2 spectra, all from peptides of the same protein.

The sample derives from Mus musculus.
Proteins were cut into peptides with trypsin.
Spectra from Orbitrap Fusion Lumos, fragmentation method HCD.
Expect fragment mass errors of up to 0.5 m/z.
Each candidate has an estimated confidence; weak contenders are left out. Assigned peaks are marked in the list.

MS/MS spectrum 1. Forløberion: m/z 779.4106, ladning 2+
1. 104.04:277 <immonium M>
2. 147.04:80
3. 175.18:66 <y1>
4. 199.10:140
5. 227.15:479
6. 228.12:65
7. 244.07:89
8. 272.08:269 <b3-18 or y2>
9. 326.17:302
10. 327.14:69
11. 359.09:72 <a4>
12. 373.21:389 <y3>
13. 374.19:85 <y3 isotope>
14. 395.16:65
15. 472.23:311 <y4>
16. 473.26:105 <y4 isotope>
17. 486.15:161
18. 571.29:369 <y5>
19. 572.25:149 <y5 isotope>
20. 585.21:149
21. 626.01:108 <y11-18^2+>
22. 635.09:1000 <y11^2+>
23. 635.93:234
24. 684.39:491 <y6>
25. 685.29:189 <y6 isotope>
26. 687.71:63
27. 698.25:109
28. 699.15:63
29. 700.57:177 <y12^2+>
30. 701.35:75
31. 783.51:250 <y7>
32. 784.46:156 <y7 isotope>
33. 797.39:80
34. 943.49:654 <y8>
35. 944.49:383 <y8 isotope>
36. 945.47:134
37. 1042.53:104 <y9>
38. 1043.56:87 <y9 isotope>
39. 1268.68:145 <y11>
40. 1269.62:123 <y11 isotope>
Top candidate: GTMPEVC(cam)VLVVTPR (confidence 99%)

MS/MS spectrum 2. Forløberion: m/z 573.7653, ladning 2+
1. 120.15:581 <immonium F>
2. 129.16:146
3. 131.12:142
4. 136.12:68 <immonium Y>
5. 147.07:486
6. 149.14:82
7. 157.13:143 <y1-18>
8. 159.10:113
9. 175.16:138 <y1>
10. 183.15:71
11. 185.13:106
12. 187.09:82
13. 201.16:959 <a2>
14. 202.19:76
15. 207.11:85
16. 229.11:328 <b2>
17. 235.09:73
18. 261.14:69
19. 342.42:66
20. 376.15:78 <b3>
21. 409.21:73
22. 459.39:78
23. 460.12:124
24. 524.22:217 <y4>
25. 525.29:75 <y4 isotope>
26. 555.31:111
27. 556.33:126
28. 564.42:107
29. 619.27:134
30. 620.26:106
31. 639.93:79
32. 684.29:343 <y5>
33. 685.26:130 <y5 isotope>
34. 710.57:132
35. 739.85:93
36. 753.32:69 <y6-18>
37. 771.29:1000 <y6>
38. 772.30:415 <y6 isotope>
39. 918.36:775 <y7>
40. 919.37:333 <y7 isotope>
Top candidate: DLFSC(cam)SVYR (confidence 99%)

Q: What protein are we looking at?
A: Cullin-7 (Cul7, Q8VE73).